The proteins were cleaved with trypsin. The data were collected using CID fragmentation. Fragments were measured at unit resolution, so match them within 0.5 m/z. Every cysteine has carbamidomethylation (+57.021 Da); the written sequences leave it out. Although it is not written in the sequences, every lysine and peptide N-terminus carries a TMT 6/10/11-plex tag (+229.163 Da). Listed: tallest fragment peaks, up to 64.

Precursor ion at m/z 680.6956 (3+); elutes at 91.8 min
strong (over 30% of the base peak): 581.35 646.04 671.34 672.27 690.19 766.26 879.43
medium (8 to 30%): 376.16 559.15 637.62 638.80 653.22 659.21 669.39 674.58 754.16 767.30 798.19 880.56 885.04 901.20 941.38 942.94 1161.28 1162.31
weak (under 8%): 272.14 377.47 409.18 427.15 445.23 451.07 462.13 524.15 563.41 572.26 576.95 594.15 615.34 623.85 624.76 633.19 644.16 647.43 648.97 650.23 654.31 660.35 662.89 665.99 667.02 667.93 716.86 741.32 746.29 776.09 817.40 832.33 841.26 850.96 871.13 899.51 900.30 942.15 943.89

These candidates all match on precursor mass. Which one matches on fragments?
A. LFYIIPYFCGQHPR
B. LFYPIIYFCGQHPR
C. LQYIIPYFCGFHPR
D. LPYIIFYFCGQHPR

Option: A; peptide: LFYIIPYFCGQHPR. Matched fragment ions of the b and y series: 15 for A, 11 for B, 4 for C and 10 for D.

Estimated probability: 99%
Labelled peaks: y2 (272.14), y6++ (377.47), y3 (409.18), y7++ (451.07), a2 (462.13), y9++ (581.35), y5 (594.15), y10++ (637.62), b3 (653.22), b3 isotope (654.31), p-H2O+++ (674.58), y6 (754.16), b4 (766.26), b4 isotope (767.30), b5 (879.43), b5 isotope (880.56), b12++ (885.04), y7 (901.20), y9 (1161.28), y9 isotope (1162.31)